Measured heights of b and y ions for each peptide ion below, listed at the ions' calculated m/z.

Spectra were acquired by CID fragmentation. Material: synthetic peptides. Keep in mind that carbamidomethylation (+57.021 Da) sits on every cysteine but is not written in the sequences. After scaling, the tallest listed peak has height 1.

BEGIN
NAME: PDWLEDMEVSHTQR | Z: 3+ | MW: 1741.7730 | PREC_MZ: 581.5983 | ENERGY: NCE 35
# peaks
175.119 Th, 0.01 [y1]
213.087 Th, 0.10 [b2]
271.146 Th, 0.03 [y4^2]
303.178 Th, 0.01 [y2]
314.662 Th, 0.03 [y5^2]
364.196 Th, 0.06 [y6^2]
399.166 Th, 0.13 [b3]
404.225 Th, 0.09 [y3]
494.237 Th, 0.22 [y8^2]
512.250 Th, 0.08 [b4]
541.284 Th, 0.08 [y4]
551.751 Th, 0.14 [y9^2]
616.272 Th, 0.39 [y10^2]
628.316 Th, 0.18 [y5]
641.293 Th, 0.06 [b5]
670.285 Th, 0.03 [b11^2]
672.814 Th, 0.47 [y11^2]
720.809 Th, 0.01 [b12^2]
727.385 Th, 0.06 [y6]
756.320 Th, 0.13 [b6]
765.854 Th, 1.00 [y12^2]
784.838 Th, 0.03 [b13^2]
823.367 Th, 0.46 [y13^2]
856.427 Th, 0.03 [y7]
887.360 Th, 0.03 [b7]
987.468 Th, 0.02 [y8]
1016.403 Th, 0.07 [b8]
1115.471 Th, 0.01 [b9]
1231.537 Th, 0.01 [y10]
END

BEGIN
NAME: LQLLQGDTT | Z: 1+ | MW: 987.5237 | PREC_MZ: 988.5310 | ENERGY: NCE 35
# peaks
355.234 Th, 0.06 [b3]
468.318 Th, 0.10 [b4]
521.220 Th, 0.20 [y5]
596.377 Th, 0.22 [b5]
634.304 Th, 0.15 [y6]
653.398 Th, 0.06 [b6]
747.388 Th, 0.25 [y7]
768.425 Th, 0.36 [b7]
869.473 Th, 1.00 [b8]
875.447 Th, 0.01 [y8]
END

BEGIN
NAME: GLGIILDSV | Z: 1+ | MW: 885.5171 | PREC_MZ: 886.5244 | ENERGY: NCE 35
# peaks
320.145 Th, 0.02 [y3]
341.218 Th, 0.32 [b4]
433.229 Th, 0.05 [y4]
454.302 Th, 0.84 [b5]
546.313 Th, 0.34 [y5]
567.386 Th, 0.69 [b6]
659.397 Th, 0.03 [y6]
682.413 Th, 0.79 [b7]
716.419 Th, 0.13 [y7]
769.445 Th, 1.00 [b8]
END

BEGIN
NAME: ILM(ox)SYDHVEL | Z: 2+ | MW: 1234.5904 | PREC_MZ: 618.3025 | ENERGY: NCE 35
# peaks
227.175 Th, 0.10 [b2]
261.145 Th, 0.03 [y2]
360.213 Th, 0.01 [y3]
374.211 Th, 0.09 [b3]
461.243 Th, 0.02 [b4]
488.234 Th, 0.04 [b8^2]
497.272 Th, 0.04 [y4]
505.218 Th, 0.19 [y8^2]
552.755 Th, 1.00 [b9^2]
561.760 Th, 0.15 [y9^2]
612.299 Th, 0.02 [y5]
739.333 Th, 0.02 [b6]
775.362 Th, 0.06 [y6]
862.394 Th, 0.28 [y7]
876.392 Th, 0.03 [b7]
975.460 Th, 0.16 [b8]
1009.430 Th, 0.41 [y8]
1104.503 Th, 0.14 [b9]
1122.514 Th, 0.03 [y9]
END

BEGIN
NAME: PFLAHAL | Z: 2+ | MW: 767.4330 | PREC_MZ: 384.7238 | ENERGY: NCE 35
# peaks
132.102 Th, 0.05 [y1]
203.139 Th, 0.19 [y2]
245.128 Th, 0.44 [b2]
262.663 Th, 0.01 [y5^2]
283.658 Th, 0.80 [b5^2]
319.176 Th, 0.95 [b6^2]
340.198 Th, 0.13 [y3]
358.213 Th, 0.11 [b3]
411.235 Th, 0.19 [y4]
429.250 Th, 0.05 [b4]
524.319 Th, 1.00 [y5]
566.309 Th, 0.31 [b5]
637.346 Th, 0.07 [b6]
671.388 Th, 0.33 [y6]
END

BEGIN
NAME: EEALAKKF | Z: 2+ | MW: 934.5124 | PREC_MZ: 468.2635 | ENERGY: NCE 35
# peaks
166.086 Th, 0.11 [y1]
259.092 Th, 0.04 [b2]
294.181 Th, 0.07 [y2]
303.702 Th, 0.02 [y5^2]
330.130 Th, 0.03 [b3]
339.221 Th, 0.10 [y6^2]
385.724 Th, 1.00 [b7^2]
403.742 Th, 0.04 [y7^2]
422.276 Th, 0.05 [y3]
443.214 Th, 0.02 [b4]
493.313 Th, 0.13 [y4]
514.251 Th, 0.02 [b5]
606.397 Th, 0.06 [y5]
642.346 Th, 0.02 [b6]
677.434 Th, 0.14 [y6]
770.441 Th, 0.12 [b7]
END

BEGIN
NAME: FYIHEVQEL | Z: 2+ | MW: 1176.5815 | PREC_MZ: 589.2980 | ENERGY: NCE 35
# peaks
261.145 Th, 0.06 [y2]
311.139 Th, 0.04 [b2]
389.203 Th, 0.06 [y3]
459.229 Th, 0.07 [b7^2]
488.271 Th, 0.01 [y4]
515.764 Th, 0.03 [y8^2]
523.751 Th, 1.00 [b8^2]
561.282 Th, 0.08 [b4]
690.325 Th, 0.05 [b5]
754.373 Th, 0.04 [y6]
789.393 Th, 0.21 [b6]
867.457 Th, 0.05 [y7]
917.452 Th, 0.42 [b7]
1046.494 Th, 0.15 [b8]
END

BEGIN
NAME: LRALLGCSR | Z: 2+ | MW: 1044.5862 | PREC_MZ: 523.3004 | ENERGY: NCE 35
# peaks
175.119 Th, 0.07 [y1]
227.660 Th, 0.09 [b4^2]
262.151 Th, 0.05 [y2]
270.192 Th, 0.19 [b2]
296.647 Th, 0.04 [y5^2]
341.230 Th, 0.05 [b3]
353.189 Th, 0.02 [y6^2]
392.729 Th, 0.03 [b7^2]
422.182 Th, 0.08 [y3]
436.245 Th, 0.02 [b8^2]
454.314 Th, 0.12 [b4]
466.758 Th, 0.16 [y8^2]
479.203 Th, 0.48 [y4]
567.398 Th, 0.26 [b5]
592.287 Th, 0.33 [y5]
624.419 Th, 0.13 [b6]
705.371 Th, 0.27 [y6]
776.408 Th, 1.00 [y7]
784.450 Th, 0.17 [b7]
871.482 Th, 0.12 [b8]
END

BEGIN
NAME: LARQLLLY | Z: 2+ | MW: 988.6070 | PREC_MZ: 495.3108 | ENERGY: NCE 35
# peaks
182.081 Th, 0.48 [y1]
185.128 Th, 0.02 [b2]
295.165 Th, 0.46 [y2]
341.230 Th, 0.06 [b3]
348.232 Th, 0.17 [b6^2]
404.774 Th, 0.91 [b7^2]
408.249 Th, 0.06 [y3]
469.288 Th, 0.03 [b4]
582.372 Th, 0.18 [b5]
649.392 Th, 0.02 [y5]
695.456 Th, 0.91 [b6]
805.493 Th, 0.03 [y6]
808.540 Th, 1.00 [b7]
END

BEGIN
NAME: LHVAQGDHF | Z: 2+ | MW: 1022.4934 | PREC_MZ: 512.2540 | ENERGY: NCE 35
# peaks
166.086 Th, 0.07 [y1]
251.150 Th, 0.73 [b2]
303.145 Th, 0.06 [y2]
303.672 Th, 0.01 [b6^2]
350.219 Th, 0.43 [b3]
418.172 Th, 0.03 [y3]
421.256 Th, 0.09 [b4]
429.714 Th, 0.29 [b8^2]
455.712 Th, 0.54 [y8^2]
475.194 Th, 0.08 [y4]
549.314 Th, 0.06 [b5]
603.252 Th, 0.04 [y5]
606.336 Th, 0.01 [b6]
674.289 Th, 0.48 [y6]
721.363 Th, 0.04 [b7]
773.358 Th, 1.00 [y7]
858.422 Th, 0.04 [b8]
END

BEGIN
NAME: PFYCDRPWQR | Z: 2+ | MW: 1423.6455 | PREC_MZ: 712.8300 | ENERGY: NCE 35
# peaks
245.128 Th, 0.08 [b2]
303.178 Th, 0.03 [y2]
371.709 Th, 0.18 [y5^2]
408.192 Th, 0.10 [b3]
429.222 Th, 0.04 [y6^2]
489.257 Th, 0.04 [y3]
509.238 Th, 0.03 [y7^2]
561.745 Th, 0.01 [b8^2]
568.222 Th, 0.13 [b4]
586.310 Th, 0.78 [y4]
590.769 Th, 0.08 [y8^2]
625.774 Th, 0.06 [b9^2]
664.304 Th, 0.12 [y9^2]
683.249 Th, 1.00 [b5]
742.411 Th, 0.67 [y5]
839.350 Th, 0.30 [b6]
857.438 Th, 0.02 [y6]
1122.483 Th, 0.06 [b8]
1180.532 Th, 0.02 [y8]
1250.541 Th, 0.23 [b9]
END